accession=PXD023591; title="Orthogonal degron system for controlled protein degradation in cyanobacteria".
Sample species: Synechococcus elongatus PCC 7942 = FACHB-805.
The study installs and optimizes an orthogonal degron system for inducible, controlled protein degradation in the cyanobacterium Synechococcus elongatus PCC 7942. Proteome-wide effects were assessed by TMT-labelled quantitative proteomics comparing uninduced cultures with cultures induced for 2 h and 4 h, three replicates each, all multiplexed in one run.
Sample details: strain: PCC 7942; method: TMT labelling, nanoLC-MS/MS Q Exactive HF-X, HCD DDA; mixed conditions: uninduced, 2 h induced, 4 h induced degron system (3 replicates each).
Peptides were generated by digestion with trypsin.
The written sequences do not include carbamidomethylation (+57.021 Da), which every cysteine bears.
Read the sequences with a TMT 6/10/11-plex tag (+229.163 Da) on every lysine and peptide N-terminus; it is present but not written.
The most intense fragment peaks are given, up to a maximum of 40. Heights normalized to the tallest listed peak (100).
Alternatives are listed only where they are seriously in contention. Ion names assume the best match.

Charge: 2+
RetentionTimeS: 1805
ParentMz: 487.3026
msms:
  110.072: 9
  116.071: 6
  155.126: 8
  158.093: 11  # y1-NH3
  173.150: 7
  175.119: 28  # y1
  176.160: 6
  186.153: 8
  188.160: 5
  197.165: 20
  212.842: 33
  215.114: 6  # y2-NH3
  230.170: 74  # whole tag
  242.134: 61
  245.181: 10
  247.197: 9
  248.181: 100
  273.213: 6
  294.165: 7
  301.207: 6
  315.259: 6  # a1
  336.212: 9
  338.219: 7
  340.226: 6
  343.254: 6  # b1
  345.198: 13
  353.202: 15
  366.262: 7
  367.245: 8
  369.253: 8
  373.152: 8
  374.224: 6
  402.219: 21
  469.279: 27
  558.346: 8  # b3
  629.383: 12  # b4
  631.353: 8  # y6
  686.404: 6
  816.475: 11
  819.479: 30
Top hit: LSQAIGR
P(correct): 90%
Other candidates: none
Mods: only the fixed ones; Formula: C39[13C]4H77N12[15N]O12; Calculated mass: 972.5919 Da; Precursor mass error: -1.3 ppm; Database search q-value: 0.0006; Order not fixed by the main ion series: S2-Q3, I5-G6